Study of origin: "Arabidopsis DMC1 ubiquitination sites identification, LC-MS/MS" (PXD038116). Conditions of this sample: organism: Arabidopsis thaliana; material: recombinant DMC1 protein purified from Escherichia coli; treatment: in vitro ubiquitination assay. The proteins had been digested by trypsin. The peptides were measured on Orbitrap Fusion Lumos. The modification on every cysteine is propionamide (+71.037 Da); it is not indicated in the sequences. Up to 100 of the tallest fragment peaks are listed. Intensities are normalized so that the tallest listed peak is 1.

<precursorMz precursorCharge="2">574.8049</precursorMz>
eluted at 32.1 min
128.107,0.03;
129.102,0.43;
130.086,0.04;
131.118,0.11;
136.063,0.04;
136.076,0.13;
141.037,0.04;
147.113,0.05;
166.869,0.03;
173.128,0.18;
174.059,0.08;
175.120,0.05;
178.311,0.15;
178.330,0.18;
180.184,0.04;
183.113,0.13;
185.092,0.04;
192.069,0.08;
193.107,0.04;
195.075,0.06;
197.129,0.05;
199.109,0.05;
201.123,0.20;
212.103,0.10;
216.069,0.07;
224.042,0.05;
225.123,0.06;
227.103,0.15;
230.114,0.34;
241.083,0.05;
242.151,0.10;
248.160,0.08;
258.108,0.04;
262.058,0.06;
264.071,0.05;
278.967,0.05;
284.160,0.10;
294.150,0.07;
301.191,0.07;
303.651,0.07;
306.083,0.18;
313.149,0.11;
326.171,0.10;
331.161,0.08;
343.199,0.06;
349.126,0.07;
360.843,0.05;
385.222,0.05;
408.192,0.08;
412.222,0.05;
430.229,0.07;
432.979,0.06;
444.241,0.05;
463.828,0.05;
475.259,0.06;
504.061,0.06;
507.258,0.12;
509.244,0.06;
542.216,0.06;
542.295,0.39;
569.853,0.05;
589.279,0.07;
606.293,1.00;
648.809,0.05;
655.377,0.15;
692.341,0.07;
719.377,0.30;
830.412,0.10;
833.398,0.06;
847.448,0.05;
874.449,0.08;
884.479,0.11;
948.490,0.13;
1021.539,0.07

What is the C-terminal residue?
K = lysine.

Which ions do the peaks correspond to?
147.113 is y1 +K | 294.150 is y2 +M[Oxidation] | 408.192 is y3 +N | 509.244 is y4 +T | 606.293 is y5 +P | 303.651 is y5++ | 719.377 is y6 +L | 847.448 is y7 +Q | 948.490 is y8 +T | 201.123 is b2 +VT | 430.229 is b4 +TQ | 129.102 is y1-H2O | 130.086 is y1-NH3 | 542.295 is y5-CH4SO | 655.377 is y6-CH4SO | 830.412 is y7-NH3 | 183.113 is b2-H2O | 284.160 is b3-H2O | 412.222 is b4-H2O | 173.128 is a2 | 313.149 is internal PTN | 331.161 is internal TTQ | 343.199 is internal TQL

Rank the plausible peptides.
VTTQLPTNM[Oxidation]K
Estimated confidence: high, 99%
Other contenders: none in contention

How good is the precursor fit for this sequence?
The calculated m/z equals 574.8026; accordingly, the error equals +3.9 ppm.